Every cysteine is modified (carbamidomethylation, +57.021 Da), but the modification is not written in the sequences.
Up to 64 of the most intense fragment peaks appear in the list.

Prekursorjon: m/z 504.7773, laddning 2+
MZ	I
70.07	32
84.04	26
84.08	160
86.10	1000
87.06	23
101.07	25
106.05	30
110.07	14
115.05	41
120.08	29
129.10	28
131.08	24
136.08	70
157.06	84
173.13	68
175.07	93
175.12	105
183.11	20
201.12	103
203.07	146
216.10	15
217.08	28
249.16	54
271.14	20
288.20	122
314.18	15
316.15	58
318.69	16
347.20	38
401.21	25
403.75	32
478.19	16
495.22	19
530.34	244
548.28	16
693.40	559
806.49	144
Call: SDIYK(+114.04)IR
Match confidence: confident
PTMs: a diglycine remnant of ubiquitin on K5 | Molecular formula: C44H73N13O14 | Precursor mass error: +0.1 ppm | Backbone bonds with an ion: 5 of 6 | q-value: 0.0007 | Protein: Translationally-controlled tumor protein (Tpt1, P63028) | Measured neutral mass: 1007.540 Da | Peptide ends: one end was not made by the enzyme | Stretches of unproven order: S1-D2
Interpreted peaks: 175.12 [y1 +R]; 288.20 [y2 +I]; 530.34 [y3 +K(+114.04)]; 693.40 [y4 +Y]; 347.20 [y4++]; 806.49 [y5 +I]; 403.75 [y5++]; 203.07 [b2 +SD]; 316.15 [b3 +I]; 175.07 [a2]; 86.10 [immonium L/I]; 136.08 [immonium Y]

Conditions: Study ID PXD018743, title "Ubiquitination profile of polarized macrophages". Source organism: Mus musculus. For digestion, trypsin was used. Acquisition: HCD on Q Exactive.